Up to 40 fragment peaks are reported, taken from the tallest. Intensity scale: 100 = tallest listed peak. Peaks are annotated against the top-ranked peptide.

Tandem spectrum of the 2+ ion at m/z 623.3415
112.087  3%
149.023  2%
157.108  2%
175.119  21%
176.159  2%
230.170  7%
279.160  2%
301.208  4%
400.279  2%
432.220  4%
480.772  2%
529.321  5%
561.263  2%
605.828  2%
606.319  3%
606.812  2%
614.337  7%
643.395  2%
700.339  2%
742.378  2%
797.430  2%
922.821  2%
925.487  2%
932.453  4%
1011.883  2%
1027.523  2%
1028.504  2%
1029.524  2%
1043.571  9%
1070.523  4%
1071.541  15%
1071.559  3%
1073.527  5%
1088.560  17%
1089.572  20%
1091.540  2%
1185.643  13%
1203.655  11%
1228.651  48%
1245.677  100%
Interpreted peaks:
* 175.119 = y1
* 432.220 = y3
* 561.263 = y4
* 301.208 = b1
* 400.279 = b2
* 529.321 = b3
* 1071.559 = b7
* 157.108 = y1-H2O
* 700.339 = y5-NH3
* 797.430 = b5-NH3
* 925.487 = b6-NH3
* 1043.571 = a7
* 614.337 = parent-H2O²⁺
* 1245.677 = parent
* 112.087 = R-NH3 immonium
* 230.170 = whole tag
Candidate sequences:
  (tmt)-AVEREQER 99%
Elemental formula: C48[13C]4H89N16[15N]O18
Error: +0.7 ppm
Intensity explained: 51%
Bond coverage: 6 of 7
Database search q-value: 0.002
Neutral mass: 1244.668 Da

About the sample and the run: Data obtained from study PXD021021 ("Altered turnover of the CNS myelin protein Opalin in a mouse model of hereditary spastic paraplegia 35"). The biological source of the sample is Mus musculus. Digestion of the proteins employed trypsin. Mass spectrometer: LTQ Orbitrap Velos. Where isotope peaks gave a fragment's charge, it was converted to its singly charged m/z.